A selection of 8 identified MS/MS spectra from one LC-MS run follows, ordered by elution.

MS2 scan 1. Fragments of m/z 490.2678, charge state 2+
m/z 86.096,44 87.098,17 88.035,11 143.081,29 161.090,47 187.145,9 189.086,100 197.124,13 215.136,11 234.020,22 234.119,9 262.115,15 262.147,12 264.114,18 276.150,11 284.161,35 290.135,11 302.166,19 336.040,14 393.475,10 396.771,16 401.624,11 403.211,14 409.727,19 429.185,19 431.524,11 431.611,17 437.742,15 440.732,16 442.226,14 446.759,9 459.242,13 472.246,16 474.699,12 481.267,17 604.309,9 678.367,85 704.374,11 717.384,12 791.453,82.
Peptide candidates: {"STLTTSIEK": "fairly confident"}
Monoisotopic mass: 978.5233 Da
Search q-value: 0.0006
Protein: Thioredoxin M4 (L484_002920, W9QYV9)
Order not shown by the fragments: T5-I7, E8-K9
Fragment annotation:
m/z 86.096,44(L/I immonium) 87.098,17(n/a) 88.035,11(n/a) 143.081,29(n/a) 161.090,47(a2) 187.145,9(n/a) 189.086,100(b2) 197.124,13(n/a) 215.136,11(int. TL) 234.020,22(n/a) 234.119,9(n/a) 262.115,15(n/a) 262.147,12(n/a) 264.114,18(n/a) 276.150,11(y2) 284.161,35(b3-H2O) 290.135,11(int. TTS) 302.166,19(b3) 336.040,14(n/a) 393.475,10(n/a) 396.771,16(n/a) 401.624,11(n/a) 403.211,14(b4) 409.727,19(n/a) 429.185,19(n/a) 431.524,11(n/a) 431.611,17(n/a) 437.742,15(y8-H2O²⁺) 440.732,16(n/a) 442.226,14(n/a) 446.759,9(y8²⁺) 459.242,13(y4-NH3) 472.246,16(n/a) 474.699,12(n/a) 481.267,17(precursor-H2O²⁺) 604.309,9(n/a) 678.367,85(y6) 704.374,11(b7) 717.384,12(n/a) 791.453,82(y7).

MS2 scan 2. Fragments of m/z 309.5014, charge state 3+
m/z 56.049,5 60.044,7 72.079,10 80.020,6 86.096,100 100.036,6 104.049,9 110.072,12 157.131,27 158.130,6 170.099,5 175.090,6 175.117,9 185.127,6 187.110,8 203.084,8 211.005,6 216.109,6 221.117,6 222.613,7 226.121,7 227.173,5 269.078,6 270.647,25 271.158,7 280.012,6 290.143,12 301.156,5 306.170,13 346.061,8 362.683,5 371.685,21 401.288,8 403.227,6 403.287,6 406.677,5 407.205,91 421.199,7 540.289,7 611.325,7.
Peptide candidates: {"LAMAHLDR": "confident"}
Monoisotopic mass: 925.4804 Da
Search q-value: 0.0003
Protein: U3 small nucleolar RNA-interacting protein 2 (L484_026018, W9R7L4)
Order not shown by the fragments: none
Fragment annotation:
m/z 56.049,5(n/a) 60.044,7(n/a) 72.079,10(n/a) 80.020,6(n/a) 86.096,100(L/I immonium) 100.036,6(n/a) 104.049,9(n/a) 110.072,12(H immonium) 157.131,27(a2) 158.130,6(n/a) 170.099,5(n/a) 175.090,6(int. AM-CO) 175.117,9(y1) 185.127,6(b2) 187.110,8(n/a) 203.084,8(int. AM) 211.005,6(n/a) 216.109,6(n/a) 221.117,6(n/a) 222.613,7(n/a) 226.121,7(n/a) 227.173,5(n/a) 269.078,6(n/a) 270.647,25(y4²⁺) 271.158,7(n/a) 280.012,6(n/a) 290.143,12(y2) 301.156,5(n/a) 306.170,13(y5²⁺) 346.061,8(n/a) 362.683,5(y6-H2O²⁺) 371.685,21(y6²⁺) 401.288,8(n/a) 403.227,6(y3) 403.287,6(n/a) 406.677,5(n/a) 407.205,91(y7²⁺) 421.199,7(n/a) 540.289,7(y4) 611.325,7(y5).

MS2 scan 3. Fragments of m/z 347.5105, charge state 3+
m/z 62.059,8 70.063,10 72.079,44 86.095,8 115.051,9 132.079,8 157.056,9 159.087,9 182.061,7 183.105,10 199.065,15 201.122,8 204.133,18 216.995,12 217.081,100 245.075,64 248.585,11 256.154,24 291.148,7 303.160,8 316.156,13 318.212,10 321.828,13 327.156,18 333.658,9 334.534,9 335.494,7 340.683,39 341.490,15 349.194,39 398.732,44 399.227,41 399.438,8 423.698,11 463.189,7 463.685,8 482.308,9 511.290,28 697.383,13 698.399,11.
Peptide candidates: {"DEVWGHLGK": "fairly confident"}
Monoisotopic mass: 1039.5087 Da
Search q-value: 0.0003
Protein: Protein decapping 5 (L484_022940, W9QTF9)
Order not shown by the fragments: D1-E2, G5-L7, G8-K9
Fragment annotation:
m/z 62.059,8(n/a) 70.063,10(n/a) 72.079,44(V immonium) 86.095,8(L/I immonium) 115.051,9(n/a) 132.079,8(n/a) 157.056,9(n/a) 159.087,9(n/a) 182.061,7(n/a) 183.105,10(n/a) 199.065,15(n/a) 201.122,8(n/a) 204.133,18(y2) 216.995,12(n/a) 217.081,100(a2) 245.075,64(b2) 248.585,11(n/a) 256.154,24(y5²⁺) 291.148,7(n/a) 303.160,8(n/a) 316.156,13(a3) 318.212,10(n/a) 321.828,13(n/a) 327.156,18(n/a) 333.658,9(n/a) 334.534,9(n/a) 335.494,7(n/a) 340.683,39(y6-NH3²⁺) 341.490,15(n/a) 349.194,39(y6²⁺) 398.732,44(y7²⁺) 399.227,41(n/a) 399.438,8(n/a) 423.698,11(n/a) 463.189,7(n/a) 463.685,8(n/a) 482.308,9(n/a) 511.290,28(y5) 697.383,13(y6) 698.399,11(n/a).

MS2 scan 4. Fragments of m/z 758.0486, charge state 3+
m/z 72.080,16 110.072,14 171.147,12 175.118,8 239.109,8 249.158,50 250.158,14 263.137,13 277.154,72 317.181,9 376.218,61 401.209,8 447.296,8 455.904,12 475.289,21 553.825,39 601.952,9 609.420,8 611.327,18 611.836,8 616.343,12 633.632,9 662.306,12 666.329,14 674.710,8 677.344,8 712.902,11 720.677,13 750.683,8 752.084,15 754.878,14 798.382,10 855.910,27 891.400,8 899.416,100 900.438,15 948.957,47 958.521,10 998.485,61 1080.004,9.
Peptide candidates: {"IYVVSDSGDDDPVNPRPGTLR": "confident"}
Monoisotopic mass: 2271.1131 Da
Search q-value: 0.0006
Protein: Pectate lyase (L484_017690, W9SGL1)
Order not shown by the fragments: G8-D10, P12-L20
Fragment annotation:
m/z 72.080,16(V immonium) 110.072,14(n/a) 171.147,12(n/a) 175.118,8(y1) 239.109,8(n/a) 249.158,50(a2) 250.158,14(n/a) 263.137,13(int. YV) 277.154,72(b2) 317.181,9(n/a) 376.218,61(b3) 401.209,8(n/a) 447.296,8(a4) 455.904,12(n/a) 475.289,21(b4) 553.825,39(y10²⁺) 601.952,9(n/a) 609.420,8(n/a) 611.327,18(y11²⁺) 611.836,8(n/a) 616.343,12(n/a) 633.632,9(n/a) 662.306,12(n/a) 666.329,14(n/a) 674.710,8(n/a) 677.344,8(b6) 712.902,11(n/a) 720.677,13(n/a) 750.683,8(n/a) 752.084,15(n/a) 754.878,14(y14²⁺) 798.382,10(y15²⁺) 855.910,27(y16²⁺) 891.400,8(n/a) 899.416,100(y17²⁺) 900.438,15(n/a) 948.957,47(y18²⁺) 958.521,10(n/a) 998.485,61(y19²⁺) 1080.004,9(y20²⁺).

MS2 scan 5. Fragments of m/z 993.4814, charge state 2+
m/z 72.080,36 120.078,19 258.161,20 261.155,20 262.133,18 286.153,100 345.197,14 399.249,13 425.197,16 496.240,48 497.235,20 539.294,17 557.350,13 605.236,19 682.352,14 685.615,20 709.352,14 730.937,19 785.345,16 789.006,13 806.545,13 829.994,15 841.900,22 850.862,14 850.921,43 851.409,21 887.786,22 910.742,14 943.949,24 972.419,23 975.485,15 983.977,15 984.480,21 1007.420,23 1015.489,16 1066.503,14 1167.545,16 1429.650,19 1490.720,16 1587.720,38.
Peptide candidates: {"VWLGTFDTAEDAALAYDK": "fairly confident"}
Monoisotopic mass: 1984.9418 Da
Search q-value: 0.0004
Protein: Ethylene-responsive transcription factor (L484_013140, W9S0J2)
Order not shown by the fragments: G4-T5, F6-D7, A9-L14, Y16-K18
Fragment annotation:
m/z 72.080,36(V immonium) 120.078,19(F immonium) 258.161,20(a2) 261.155,20(n/a) 262.133,18(n/a) 286.153,100(b2) 345.197,14(n/a) 399.249,13(n/a) 425.197,16(y3) 496.240,48(y4) 497.235,20(n/a) 539.294,17(b5-H2O) 557.350,13(n/a) 605.236,19(n/a) 682.352,14(n/a) 685.615,20(n/a) 709.352,14(n/a) 730.937,19(n/a) 785.345,16(y15-H2O²⁺) 789.006,13(n/a) 806.545,13(n/a) 829.994,15(n/a) 841.900,22(y16-H2O²⁺) 850.862,14(n/a) 850.921,43(y16²⁺) 851.409,21(n/a) 887.786,22(n/a) 910.742,14(n/a) 943.949,24(y17²⁺) 972.419,23(n/a) 975.485,15(n/a) 983.977,15(n/a) 984.480,21(precursor-H2O²⁺) 1007.420,23(n/a) 1015.489,16(n/a) 1066.503,14(y10) 1167.545,16(y11) 1429.650,19(y13) 1490.720,16(b14) 1587.720,38(y15).

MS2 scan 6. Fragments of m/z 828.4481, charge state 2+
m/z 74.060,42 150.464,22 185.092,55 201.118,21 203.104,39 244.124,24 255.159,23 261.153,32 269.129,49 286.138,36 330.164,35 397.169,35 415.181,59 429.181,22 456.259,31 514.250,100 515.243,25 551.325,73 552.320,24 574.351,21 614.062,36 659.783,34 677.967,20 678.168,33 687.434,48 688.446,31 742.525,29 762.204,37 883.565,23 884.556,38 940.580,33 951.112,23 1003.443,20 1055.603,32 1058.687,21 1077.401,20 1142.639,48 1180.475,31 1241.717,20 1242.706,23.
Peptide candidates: {"(+42.01)-AATEVSDGPVLSLINK": "confident"}
Monoisotopic mass: 1654.8778 Da
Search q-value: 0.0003
Protein: Glycine-rich protein (L484_021067, W9R1K2)
Order not shown by the fragments: A1-A2, P9-V10, S12-I14, N15-K16
Fragment annotation:
m/z 74.060,42(T immonium) 150.464,22(n/a) 185.092,55(b2) 201.118,21(n/a) 203.104,39(n/a) 244.124,24(n/a) 255.159,23(n/a) 261.153,32(y2) 269.129,49(n/a) 286.138,36(b3) 330.164,35(int. TEV) 397.169,35(b4-H2O) 415.181,59(b4) 429.181,22(n/a) 456.259,31(n/a) 514.250,100(b5) 515.243,25(n/a) 551.325,73(n/a) 552.320,24(n/a) 574.351,21(y5) 614.062,36(n/a) 659.783,34(n/a) 677.967,20(n/a) 678.168,33(n/a) 687.434,48(y6) 688.446,31(n/a) 742.525,29(n/a) 762.204,37(n/a) 883.565,23(y8) 884.556,38(n/a) 940.580,33(y9) 951.112,23(n/a) 1003.443,20(n/a) 1055.603,32(y10) 1058.687,21(n/a) 1077.401,20(n/a) 1142.639,48(y11) 1180.475,31(n/a) 1241.717,20(y12) 1242.706,23(n/a).

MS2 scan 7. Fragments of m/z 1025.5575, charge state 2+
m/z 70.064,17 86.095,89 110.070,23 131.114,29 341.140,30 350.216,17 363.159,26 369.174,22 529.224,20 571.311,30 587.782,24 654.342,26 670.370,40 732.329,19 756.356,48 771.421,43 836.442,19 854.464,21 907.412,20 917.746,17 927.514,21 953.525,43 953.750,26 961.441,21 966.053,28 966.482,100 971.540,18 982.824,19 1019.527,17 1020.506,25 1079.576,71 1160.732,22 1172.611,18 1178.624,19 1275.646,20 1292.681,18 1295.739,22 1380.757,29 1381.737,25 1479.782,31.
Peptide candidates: {"GEVTAIVTTVIPLPPEEER": "fairly confident"}
Monoisotopic mass: 2049.0994 Da
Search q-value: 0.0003
Protein: ATP synthase subunit O (L484_012522, W9QMG5)
Order not shown by the fragments: G1-I6, P12-L13, P14-R19
Fragment annotation:
m/z 70.064,17(P immonium) 86.095,89(L/I immonium) 110.070,23(n/a) 131.114,29(n/a) 341.140,30(n/a) 350.216,17(n/a) 363.159,26(n/a) 369.174,22(b4-H2O) 529.224,20(n/a) 571.311,30(b6) 587.782,24(n/a) 654.342,26(n/a) 670.370,40(b7) 732.329,19(n/a) 756.356,48(y6) 771.421,43(b8) 836.442,19(n/a) 854.464,21(b9-H2O) 907.412,20(n/a) 917.746,17(n/a) 927.514,21(n/a) 953.525,43(b10-H2O) 953.750,26(n/a) 961.441,21(n/a) 966.053,28(n/a) 966.482,100(y8) 971.540,18(b10) 982.824,19(n/a) 1019.527,17(n/a) 1020.506,25(n/a) 1079.576,71(y9) 1160.732,22(n/a) 1172.611,18(n/a) 1178.624,19(y10) 1275.646,20(n/a) 1292.681,18(n/a) 1295.739,22(n/a) 1380.757,29(y12) 1381.737,25(n/a) 1479.782,31(y13).

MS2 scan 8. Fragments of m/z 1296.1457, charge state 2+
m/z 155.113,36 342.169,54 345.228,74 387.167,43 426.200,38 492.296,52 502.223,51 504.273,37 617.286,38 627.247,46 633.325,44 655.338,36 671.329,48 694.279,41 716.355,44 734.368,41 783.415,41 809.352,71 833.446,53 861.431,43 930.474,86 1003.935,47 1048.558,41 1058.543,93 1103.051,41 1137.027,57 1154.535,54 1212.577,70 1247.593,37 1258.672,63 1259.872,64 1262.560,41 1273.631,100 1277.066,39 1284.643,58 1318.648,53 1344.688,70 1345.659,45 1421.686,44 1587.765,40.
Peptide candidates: {"TEGVSFLVGDLEASQGAFQYFGLR": "fairly confident"}
Monoisotopic mass: 2590.2704 Da
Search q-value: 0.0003
Protein: Protein disulfide-isomerase (L484_013361, W9R743)
Order not shown by the fragments: T1-V4, S5-L7, G9-E12, S14-Q15, G16-A17, Q19-Y20, G22-R24
Fragment annotation:
m/z 155.113,36(n/a) 342.169,54(n/a) 345.228,74(y3) 387.167,43(n/a) 426.200,38(n/a) 492.296,52(y4) 502.223,51(n/a) 504.273,37(n/a) 617.286,38(n/a) 627.247,46(n/a) 633.325,44(n/a) 655.338,36(n/a) 671.329,48(n/a) 694.279,41(n/a) 716.355,44(b7-H2O) 734.368,41(b7) 783.415,41(y6) 809.352,71(n/a) 833.446,53(b8) 861.431,43(n/a) 930.474,86(y7) 1003.935,47(n/a) 1048.558,41(n/a) 1058.543,93(y9) 1103.051,41(y20²⁺) 1137.027,57(n/a) 1154.535,54(n/a) 1212.577,70(n/a) 1247.593,37(b12) 1258.672,63(n/a) 1259.872,64(n/a) 1262.560,41(n/a) 1273.631,100(y11) 1277.066,39(n/a) 1284.643,58(n/a) 1318.648,53(b13) 1344.688,70(y12) 1345.659,45(n/a) 1421.686,44(n/a) 1587.765,40(n/a).

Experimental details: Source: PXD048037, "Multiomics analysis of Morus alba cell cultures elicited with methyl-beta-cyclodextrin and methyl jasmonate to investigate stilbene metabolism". Source organism: Morus alba. Experimental condition: material: suspension culture cells; extract: total protein, phenol extraction, tryptic digest. Digestion: trypsin. Fragmentation by CID; spectra measured on 6550 iFunnel Q-TOF LC/MS.